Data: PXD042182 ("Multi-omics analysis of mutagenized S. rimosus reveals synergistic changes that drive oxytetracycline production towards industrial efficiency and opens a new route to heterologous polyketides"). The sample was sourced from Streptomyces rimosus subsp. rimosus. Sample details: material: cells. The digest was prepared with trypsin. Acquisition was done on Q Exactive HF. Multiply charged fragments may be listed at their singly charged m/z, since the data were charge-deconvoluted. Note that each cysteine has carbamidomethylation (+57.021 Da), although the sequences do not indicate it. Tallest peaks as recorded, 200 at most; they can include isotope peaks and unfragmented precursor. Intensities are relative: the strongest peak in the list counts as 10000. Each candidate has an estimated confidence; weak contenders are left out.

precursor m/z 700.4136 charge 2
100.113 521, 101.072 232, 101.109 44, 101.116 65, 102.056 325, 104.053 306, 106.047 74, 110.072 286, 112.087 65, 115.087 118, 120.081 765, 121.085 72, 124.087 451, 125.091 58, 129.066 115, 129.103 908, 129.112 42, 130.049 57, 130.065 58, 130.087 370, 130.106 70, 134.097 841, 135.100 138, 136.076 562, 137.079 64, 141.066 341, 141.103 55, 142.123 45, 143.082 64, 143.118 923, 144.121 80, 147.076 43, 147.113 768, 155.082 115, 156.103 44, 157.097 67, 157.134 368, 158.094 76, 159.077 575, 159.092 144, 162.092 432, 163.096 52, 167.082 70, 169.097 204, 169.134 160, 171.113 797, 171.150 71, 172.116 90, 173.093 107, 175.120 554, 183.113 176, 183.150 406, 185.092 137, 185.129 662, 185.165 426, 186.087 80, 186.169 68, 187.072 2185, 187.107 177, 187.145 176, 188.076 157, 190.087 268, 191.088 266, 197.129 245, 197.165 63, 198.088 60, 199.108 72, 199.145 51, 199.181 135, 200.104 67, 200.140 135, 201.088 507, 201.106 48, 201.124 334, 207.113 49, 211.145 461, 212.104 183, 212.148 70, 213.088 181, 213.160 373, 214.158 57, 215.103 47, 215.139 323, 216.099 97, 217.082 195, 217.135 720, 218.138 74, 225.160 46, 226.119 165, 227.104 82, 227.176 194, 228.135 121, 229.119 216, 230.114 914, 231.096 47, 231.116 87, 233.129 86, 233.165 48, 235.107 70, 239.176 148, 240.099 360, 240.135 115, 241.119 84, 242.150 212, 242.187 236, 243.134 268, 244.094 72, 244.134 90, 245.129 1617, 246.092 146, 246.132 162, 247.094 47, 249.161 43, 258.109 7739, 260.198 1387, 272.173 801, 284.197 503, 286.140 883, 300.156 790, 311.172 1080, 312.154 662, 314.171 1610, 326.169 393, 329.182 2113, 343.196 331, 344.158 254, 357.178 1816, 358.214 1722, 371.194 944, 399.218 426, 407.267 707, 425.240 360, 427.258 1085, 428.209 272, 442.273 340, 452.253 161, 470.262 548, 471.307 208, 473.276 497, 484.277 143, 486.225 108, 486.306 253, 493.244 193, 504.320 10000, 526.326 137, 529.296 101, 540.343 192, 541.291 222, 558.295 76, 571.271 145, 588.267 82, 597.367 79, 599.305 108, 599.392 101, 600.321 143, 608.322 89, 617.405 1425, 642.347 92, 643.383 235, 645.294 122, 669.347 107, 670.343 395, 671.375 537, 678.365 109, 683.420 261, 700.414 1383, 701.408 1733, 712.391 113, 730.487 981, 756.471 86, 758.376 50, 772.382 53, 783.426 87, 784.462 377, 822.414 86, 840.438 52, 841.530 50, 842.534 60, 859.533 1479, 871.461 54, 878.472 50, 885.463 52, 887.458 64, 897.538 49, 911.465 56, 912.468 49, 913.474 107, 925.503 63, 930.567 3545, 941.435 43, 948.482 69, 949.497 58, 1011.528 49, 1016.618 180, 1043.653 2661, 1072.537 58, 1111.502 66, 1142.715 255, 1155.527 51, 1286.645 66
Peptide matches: {"ADAVLAELLPFLK": "confident, 99%"}
Calculated mass: 1398.8123 Da | Mass error: +0.3 ppm | Bond coverage: 11 of 12
Assignments: 101.11 (imm K), 102.06 (imm E), 120.08 (imm F), 121.09 (imm F 13C), 129.10 (y(1)-H2O), 130.09 (y(1)-NH3), 143.12 (int(AV-CO)), 144.12 (int(AV-CO) 13C), 147.11 (y(1)), 157.13 (int(LA-CO)), 159.08 (a(2)), 171.11 (int(AV)), 172.12 (int(AV) 13C), 173.09 (int(AE-CO)), 183.15 (int(LP-CO)), 185.13 (int(LA)), 185.17 (int(VL-CO)), 186.17 (int(VL-CO) 13C), 187.07 (b(2)), 188.08 (b(2) 13C), 199.18 (int(LL-CO)), 201.09 (int(AE)), 211.15 (int(LP)), 212.15 (int(LP) 13C), 213.16 (int(VL)), 215.14 (int(EL-CO)), 217.14 (int(PF-CO)), 218.14 (int(PF-CO) 13C), 227.18 (int(LL)), 230.11 (a(3)), 231.12 (a(3) 13C), 240.10 (b(3)-H2O), 242.19 (y(2)-H2O), 243.13 (int(EL)), 245.13 (int(PF)), 246.13 (int(PF) 13C), 258.11 (b(3)), 260.20 (y(2)), 284.20 (int(AVL)), 286.14 (int(DAV)), 314.17 (int(LAE)), 329.18 (a(4)), 357.18 (b(4)), 358.21 (int(LPF)), 407.27 (y(3)), 427.26 (int(LAEL)), 452.25 (b(5)-H2O), 470.26 (b(5)), 486.31 (y(4)-H2O), 504.32 (y(4)), 617.41 (y(5)), 642.35 (a(7)), 670.34 (b(7)), 700.41 (precursor++), 730.49 (y(6)), 783.43 (b(8)), 859.53 (y(7)), 930.57 (y(8)), 1043.65 (y(9)), 1142.72 (y(10))